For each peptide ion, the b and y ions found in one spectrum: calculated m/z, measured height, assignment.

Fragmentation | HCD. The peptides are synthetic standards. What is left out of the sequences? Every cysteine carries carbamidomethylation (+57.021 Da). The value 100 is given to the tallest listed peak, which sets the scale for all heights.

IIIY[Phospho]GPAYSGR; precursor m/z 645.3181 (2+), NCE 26
175.1190,1 = y1
227.1754,43 = b2
232.1404,2 = y2
319.1725,7 = y3
340.2595,8 = b3
482.2358,6 = y4
532.2341,100 = y9^2+
553.2729,1 = y5
583.2891,8 = b4
588.7761,17 = y10^2+
640.3106,3 = b5
650.3256,16 = y6
707.3471,37 = y7
808.4005,1 = b7
950.3768,49 = y8
971.4638,1 = b8
1063.4608,58 = y9
1176.5449,3 = y10

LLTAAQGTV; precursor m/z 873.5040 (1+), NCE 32
118.0863,9 = y1
219.1339,26 = y2
227.1754,100 = b2
276.1554,17 = y3
328.2231,99 = b3
399.2602,59 = b4
404.2140,59 = y4
470.2973,78 = b5
475.2511,32 = y5
546.2882,9 = y6
598.3559,35 = b6
647.3359,12 = y7
655.3774,23 = b7
756.4250,10 = b8

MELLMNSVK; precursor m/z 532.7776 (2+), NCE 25
147.1128,3 = y1
261.0904,86 = b2
333.2133,3 = y3
374.1744,27 = b3
402.7360,3 = y7^2+
447.2562,6 = y4
467.2573,2 = y8^2+
487.2585,6 = b4
578.2966,39 = y5
618.2990,2 = b5
691.3807,46 = y6
804.4648,100 = y7
933.5074,34 = y8

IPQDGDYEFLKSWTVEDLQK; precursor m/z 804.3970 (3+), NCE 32
147.1128,39 = y1
211.1441,47 = b2
275.1714,34 = y2
388.2554,53 = y3
503.2824,27 = y4
617.3273,45 = y10^2+
632.3250,34 = y5
731.3934,35 = y6
832.4411,66 = y7
893.4565,24 = y14^2+
918.3840,32 = b8
979.4807,11 = y16^2+
1012.4678,10 = b17^2+
1018.5204,63 = y8
1036.9943,65 = y17^2+
1065.4524,45 = b9
1101.0234,29 = y18^2+
1105.5524,100 = y9
1149.5499,39 = y19^2+
1233.6473,39 = y10

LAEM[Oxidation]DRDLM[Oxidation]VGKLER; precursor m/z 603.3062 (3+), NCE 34
175.1190,50 = y1
185.1284,59 = b2
273.1739,2 = y4^2+
301.6847,14 = y5^2+
304.1616,10 = y2
314.1711,7 = b3
351.2189,14 = y6^2+
417.2456,29 = y3
424.1844,16 = b7^2+
424.7366,12 = y7^2+
480.7264,7 = b8^2+
481.2786,10 = y8^2+
545.3406,21 = y4
554.2441,10 = b9^2+
602.3621,100 = y5
616.8427,19 = y10^2+
674.3561,17 = y11^2+
701.4304,57 = y6
732.3345,5 = b6
747.8738,24 = y12^2+
812.3951,57 = y13^2+
817.3998,2 = b14^2+
847.3615,26 = b7
847.9136,69 = y14^2+
960.4455,14 = b8
1107.4810,9 = b9

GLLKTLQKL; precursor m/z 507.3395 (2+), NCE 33
132.1019,18 = y1
171.1128,68 = b2
260.1969,100 = y2
284.1969,23 = b3
365.7447,26 = y6^2+
388.2554,18 = y3
412.2918,17 = b4
422.2867,51 = y7^2+
441.7922,6 = b8^2+
478.8288,9 = y8^2+
501.3395,17 = y4
513.3395,30 = b5
602.3872,69 = y5
626.4236,45 = b6
730.4822,93 = y6
754.4822,54 = b7
843.5662,50 = y7
882.5771,6 = b8

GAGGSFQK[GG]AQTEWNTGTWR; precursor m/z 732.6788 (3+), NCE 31
129.0659,22 = b2
175.1190,13 = y1
186.0873,9 = b3
243.1088,8 = b4
330.1408,9 = b5
361.1983,10 = y2
459.7250,4 = b9^2+
460.7223,5 = y7^2+
462.2459,6 = y3
477.2092,9 = b6
519.2674,45 = y4
605.2678,8 = b7
620.3151,47 = y5
734.3580,86 = y6
796.3842,11 = y12^2+
847.4057,12 = b8
860.4135,4 = y13^2+
918.4428,22 = b9
920.4373,100 = y7
1034.4852,7 = y17^2+
1046.5013,6 = b10
1049.4799,39 = y8
1150.5276,45 = y9
1276.5917,7 = b12
1278.5862,13 = y10
1349.6233,12 = y11

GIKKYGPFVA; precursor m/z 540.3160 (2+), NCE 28
171.1128,53 = b2
189.1234,40 = y2
299.2078,3 = b3
336.1918,2 = y3
427.3027,10 = b4
433.2445,8 = y4
446.2580,39 = b8^2+
455.2633,73 = y8^2+
490.2660,10 = y5
495.7922,100 = b9^2+
511.8053,6 = y9^2+
590.3661,14 = b5
647.3875,10 = b6
653.3293,8 = y6
744.4403,5 = b7
781.4243,37 = y7
891.5087,46 = b8
909.5193,46 = y8
990.5771,4 = b9